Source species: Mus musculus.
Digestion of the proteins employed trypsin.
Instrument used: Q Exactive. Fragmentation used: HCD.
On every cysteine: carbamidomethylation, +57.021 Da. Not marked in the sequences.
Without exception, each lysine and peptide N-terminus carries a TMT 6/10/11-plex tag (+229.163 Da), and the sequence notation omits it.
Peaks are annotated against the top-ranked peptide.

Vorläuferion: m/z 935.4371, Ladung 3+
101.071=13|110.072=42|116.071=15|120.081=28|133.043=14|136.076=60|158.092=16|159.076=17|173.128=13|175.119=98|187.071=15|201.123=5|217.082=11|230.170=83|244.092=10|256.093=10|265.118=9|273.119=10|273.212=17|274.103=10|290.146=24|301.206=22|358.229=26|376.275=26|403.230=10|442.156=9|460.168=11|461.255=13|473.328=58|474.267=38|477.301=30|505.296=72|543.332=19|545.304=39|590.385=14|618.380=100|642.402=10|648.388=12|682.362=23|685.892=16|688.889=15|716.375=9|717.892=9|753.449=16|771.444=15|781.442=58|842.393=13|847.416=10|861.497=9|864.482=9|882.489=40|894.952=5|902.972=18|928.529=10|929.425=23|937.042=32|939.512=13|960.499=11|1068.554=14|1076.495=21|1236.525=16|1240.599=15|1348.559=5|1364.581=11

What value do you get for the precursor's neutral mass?
Mass (neutral) 2803.289 Da, computed as (m/z − 1.00728) × 3.

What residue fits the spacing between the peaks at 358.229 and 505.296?
The gap comes to 147.067. The residue that fits is phenylalanine (F), residue mass 147.068.

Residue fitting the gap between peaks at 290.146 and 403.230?
The two peaks differ by 113.084; this matches leucine or isoleucine (L/I), residue mass 113.084.

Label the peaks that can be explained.
y(1) 175.119
y(2) 290.146
y(3) 403.230
y(4) 474.267
y(5) 545.304
y(6) 682.362
y(7) 842.393
y(8) 929.425
y(9) 1076.495
y(10) 1236.525
y(11) 1364.581
b(1) 301.206
b(2) 358.229
b(3) 505.296
b(4) 618.380
b(5) 781.442
b(6) 882.489
b(7) 939.512
b(8) 1068.554
b(10) 1240.599
y(1)-NH3 158.092
y(2)-NH3 273.119
b(6)-H2O 864.482
a(1) 273.212
a(3) 477.301
a(4) 590.385
a(5) 753.449
int. TG 159.076
int. TV-CO 173.128
int. GE 187.071
int. TV 201.123
int. DT 217.082
int. GEG 244.092
int. GDT-H2O 256.093
int. YT 265.118
int. GDT 274.103
imm Q 101.071
imm H 110.072
imm F 120.081
imm C(cam) 133.043
imm Y 136.076
intact tag 230.170

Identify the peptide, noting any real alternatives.
AGFLYTGEGDTVQCFSCHAAIDR, 99%